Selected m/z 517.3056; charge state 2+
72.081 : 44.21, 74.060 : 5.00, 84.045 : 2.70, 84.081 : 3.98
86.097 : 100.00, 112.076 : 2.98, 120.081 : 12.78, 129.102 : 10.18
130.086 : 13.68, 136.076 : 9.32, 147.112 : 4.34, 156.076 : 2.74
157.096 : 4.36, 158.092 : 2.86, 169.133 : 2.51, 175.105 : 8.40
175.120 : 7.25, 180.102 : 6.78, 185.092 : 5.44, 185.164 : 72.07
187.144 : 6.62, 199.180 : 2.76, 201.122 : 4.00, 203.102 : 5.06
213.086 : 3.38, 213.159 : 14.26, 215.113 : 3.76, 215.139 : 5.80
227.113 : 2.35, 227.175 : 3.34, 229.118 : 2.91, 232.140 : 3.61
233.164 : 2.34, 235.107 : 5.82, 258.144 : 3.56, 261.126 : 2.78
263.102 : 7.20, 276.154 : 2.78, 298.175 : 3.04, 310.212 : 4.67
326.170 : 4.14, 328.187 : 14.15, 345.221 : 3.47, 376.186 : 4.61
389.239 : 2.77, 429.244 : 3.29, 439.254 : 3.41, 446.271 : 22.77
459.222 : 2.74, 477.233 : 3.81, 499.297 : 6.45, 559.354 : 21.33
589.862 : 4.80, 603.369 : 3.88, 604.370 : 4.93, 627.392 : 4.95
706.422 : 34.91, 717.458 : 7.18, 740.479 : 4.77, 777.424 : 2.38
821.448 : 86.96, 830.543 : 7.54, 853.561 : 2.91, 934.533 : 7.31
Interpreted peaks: 175.120: y1 +R; 232.140: y2 +G; 345.221: y3 +L; 446.271: y4 +T; 559.354: y5 +I; 706.422: y6 +F; 821.448: y7 +D; 934.533: y8 +I; 213.159: b2 +VI; 328.187: b3 +D; 158.092: y1-NH3; 215.113: y2-NH3; 429.244: y4-NH3; 185.164: a2; 187.144: internal IT-CO; 201.122: internal ID-CO; 215.139: internal IT; 229.118: internal ID; 235.107: internal DF-CO; 263.102: internal DF; 376.186: internal IDF; 477.233: internal DFIT; 72.081: imm. V; 74.060: imm. T; 86.097: imm. L/I; 120.081: imm. F
Likeliest peptide: VIDFITLGR
Confidence in the match: confident
Also possible: none found
PTMs: none
Calculated mass: 1032.5968 Da
Mass error: -0.1 ppm
Share of listed intensity explained: 74%
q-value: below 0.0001
Order not shown by the fragments: none

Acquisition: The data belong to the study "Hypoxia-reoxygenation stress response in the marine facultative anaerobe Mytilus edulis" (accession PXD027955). The origin of the sample is Mytilus edulis. Sample conditions: material: digestive gland mitochondria; extract: phosphoprotein enrichment; treatment: hypoxia-reoxygenation (10 min anoxia, 15 min reoxygenation). Digestion was done with trypsin. Mass spectrometer: Q Exactive.